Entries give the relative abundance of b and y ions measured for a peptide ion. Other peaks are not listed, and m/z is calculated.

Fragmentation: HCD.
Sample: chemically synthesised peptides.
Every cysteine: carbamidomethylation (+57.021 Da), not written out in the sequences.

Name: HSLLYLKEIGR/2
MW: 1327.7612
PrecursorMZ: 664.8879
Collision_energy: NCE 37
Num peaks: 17
175.1190 290 y1
225.0982 999 b2
232.1404 90 y2
338.1823 290 b3
345.2245 260 y3
439.7584 30 y7++
451.2664 140 b4
474.2671 170 y4
496.3004 40 y8++
602.3621 320 y5
614.3297 70 b5
715.4461 410 y6
727.4138 30 b6
878.5094 759 y7
991.5935 709 y8
1104.6776 639 y9
1191.7096 779 y10

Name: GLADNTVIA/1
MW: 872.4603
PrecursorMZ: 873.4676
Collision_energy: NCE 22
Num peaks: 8
357.1768 29 b4
471.2198 86 b5
517.2980 14 y5
572.2675 257 b6
632.3250 29 y6
671.3359 999 b7
703.3621 43 y7
784.4199 828 b8

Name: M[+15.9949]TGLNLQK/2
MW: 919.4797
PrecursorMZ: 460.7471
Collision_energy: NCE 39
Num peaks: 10
147.1128 940 y1
249.0903 793 b2
275.1714 779 y2
306.1118 118 b3
388.2554 705 y3
502.2984 896 y4
533.2388 73 b5
615.3824 367 y5
672.4039 999 y6
773.4516 176 y7

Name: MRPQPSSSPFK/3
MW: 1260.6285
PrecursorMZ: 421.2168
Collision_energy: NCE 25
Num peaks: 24
147.1128 160 y1
193.1045 20 b3++
196.1206 40 y3++
239.6366 20 y4++
257.1338 130 b4++
283.1526 300 y5++
288.1489 280 b2
294.1812 70 y2
305.6601 120 b5++
326.6687 100 y6++
349.1761 120 b6++
375.1951 519 y7++
385.2016 80 b3
391.2340 480 y3
392.6922 10 b7++
478.2660 240 y4
484.7346 30 b9++
487.7507 70 y9++
513.2602 999 b4
565.2980 679 y5
565.8013 140 y10++
652.3301 410 y6
697.3450 10 b6
749.3828 539 y7

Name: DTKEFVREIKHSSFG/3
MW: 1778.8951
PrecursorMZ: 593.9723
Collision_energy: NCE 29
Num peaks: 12
173.0921 111 b3++
217.0819 111 b2
223.1077 277 y2
397.1718 56 y4
530.7803 56 y9++
534.2307 111 y5
580.3146 56 y10++
653.8488 277 y11++
718.3701 999 y12++
735.8886 56 b12++
779.4046 167 b13++
782.4175 610 y13++

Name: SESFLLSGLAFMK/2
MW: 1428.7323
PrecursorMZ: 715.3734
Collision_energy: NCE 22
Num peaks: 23
147.1128 80 y1
217.0819 320 b2
278.1533 130 y2
304.1139 180 b3
425.2217 190 y3
451.1823 130 b4
496.2588 160 y4
563.8201 40 y10++
564.2664 270 b5
607.3361 90 y11++
609.3429 60 y5
666.3643 470 y6
677.3505 210 b6
753.3964 999 y7
764.3825 120 b7
866.4804 939 y8
934.4880 60 b9
979.5645 460 y9
1005.5251 80 b10
1126.6329 150 y10
1152.5935 40 b11
1213.6649 340 y11
1283.6340 40 b12